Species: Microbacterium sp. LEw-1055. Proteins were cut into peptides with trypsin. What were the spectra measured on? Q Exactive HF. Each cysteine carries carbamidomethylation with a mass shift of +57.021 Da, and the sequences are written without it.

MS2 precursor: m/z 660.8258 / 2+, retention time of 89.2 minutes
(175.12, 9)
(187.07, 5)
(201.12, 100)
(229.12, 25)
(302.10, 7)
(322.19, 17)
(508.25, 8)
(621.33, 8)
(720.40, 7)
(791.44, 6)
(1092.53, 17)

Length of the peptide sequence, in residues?
Residues: 12.

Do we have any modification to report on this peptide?
None.

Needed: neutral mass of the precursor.
Applying (m/z − 1.00728) × 2 yields 1319.637 Da.

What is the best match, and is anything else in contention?
  DIADDAVLGEFR - 99%

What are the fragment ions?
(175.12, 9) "y1"
(187.07, 5) "int(AD)"
(201.12, 100) "a2"
(229.12, 25) "b2"
(302.10, 7) "int(ADD)"
(322.19, 17) "y2"
(508.25, 8) "y4"
(621.33, 8) "y5"
(720.40, 7) "y6"
(791.44, 6) "y7"
(1092.53, 17) "y10"

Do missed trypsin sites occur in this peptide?
No missed cleavages.

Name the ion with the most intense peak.
Ion a2 is the peak at m/z 201.12: the first 2 residues (DI), charge 1+, minus CO.